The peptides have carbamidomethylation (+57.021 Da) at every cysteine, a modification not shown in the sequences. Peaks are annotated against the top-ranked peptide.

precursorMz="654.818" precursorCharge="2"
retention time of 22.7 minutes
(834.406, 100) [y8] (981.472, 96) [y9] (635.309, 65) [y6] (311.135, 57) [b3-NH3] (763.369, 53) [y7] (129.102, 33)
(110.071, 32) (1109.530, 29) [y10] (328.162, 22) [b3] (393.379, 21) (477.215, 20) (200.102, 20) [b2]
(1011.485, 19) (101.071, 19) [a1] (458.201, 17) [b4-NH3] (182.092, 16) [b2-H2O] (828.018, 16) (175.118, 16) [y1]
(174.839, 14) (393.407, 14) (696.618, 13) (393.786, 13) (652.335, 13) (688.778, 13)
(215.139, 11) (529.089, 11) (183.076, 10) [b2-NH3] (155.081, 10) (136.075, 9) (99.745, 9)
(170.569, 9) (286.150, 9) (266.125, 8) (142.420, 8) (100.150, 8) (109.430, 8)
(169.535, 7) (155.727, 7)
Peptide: QAQFAQSSATNR - very strong, 99%
Monoisotopic mass: 1307.6218 Da; Bonds covered: 6 of 11; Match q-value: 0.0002; Order not shown by the fragments: Q1-A2, S7-N11

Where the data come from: In terms of species, the sample is from Schistosoma mansoni. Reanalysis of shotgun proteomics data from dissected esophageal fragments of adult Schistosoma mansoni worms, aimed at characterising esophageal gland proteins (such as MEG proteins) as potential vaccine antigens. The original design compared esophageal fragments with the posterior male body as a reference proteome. The sample: material: esophageal fragment of adult worm; time: adult, 45 days after mouse infection. The digesting enzyme was trypsin. Instrument: Q Exactive HF.